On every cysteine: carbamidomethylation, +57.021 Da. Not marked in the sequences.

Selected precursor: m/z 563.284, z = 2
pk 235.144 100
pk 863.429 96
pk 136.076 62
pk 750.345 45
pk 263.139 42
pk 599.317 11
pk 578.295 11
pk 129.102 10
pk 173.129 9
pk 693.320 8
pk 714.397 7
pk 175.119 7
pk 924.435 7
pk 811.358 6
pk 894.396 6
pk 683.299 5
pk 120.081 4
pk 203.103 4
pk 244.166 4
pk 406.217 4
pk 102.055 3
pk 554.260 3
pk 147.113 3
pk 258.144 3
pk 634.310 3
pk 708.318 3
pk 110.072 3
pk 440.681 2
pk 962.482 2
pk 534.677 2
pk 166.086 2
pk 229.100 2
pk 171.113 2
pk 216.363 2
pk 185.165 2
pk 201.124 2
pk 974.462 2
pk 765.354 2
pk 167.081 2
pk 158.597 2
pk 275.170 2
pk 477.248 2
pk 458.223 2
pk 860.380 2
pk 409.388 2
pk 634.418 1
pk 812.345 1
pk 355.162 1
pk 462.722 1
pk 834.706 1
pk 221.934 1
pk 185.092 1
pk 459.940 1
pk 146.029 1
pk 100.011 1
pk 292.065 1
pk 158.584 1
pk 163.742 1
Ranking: {"YVLGDTAMQK": "near certain"}
PTMs: none
Molecular formula: C49H80N12O16S
Theoretical neutral mass: 1124.5536 Da
Measured neutral mass: 1124.553 Da
Interpreted peaks: 129.102 y1-H2O | 136.076 imm Y | 147.113 y1 | 171.113 LG internal | 235.144 a2 | 258.144 y2-NH3 | 263.139 b2 | 275.170 y2 | 477.248 y4 | 578.295 y5 | 693.320 y6 | 750.345 y7 | 863.429 y8

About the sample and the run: The origin of the sample is Homo sapiens. DSP-crosslinked HCT116 lysates; antibody pull-down on protein G magnetic beads, on-column trypsin digestion, C18 StageTips; 50 cm PepMap column, 140 min gradient, Q Exactive Plus, data-dependent top-10 HCD; MaxQuant/Andromeda peak lists. Conditions of this sample: strain: HCT116; material: cells; treatment: DSP crosslinking; extract: immunoprecipitation, on-bead tryptic digest. Digestion: trypsin. Spectrometer: Q Exactive Plus. Where isotope peaks gave a fragment's charge, it was converted to its singly charged m/z.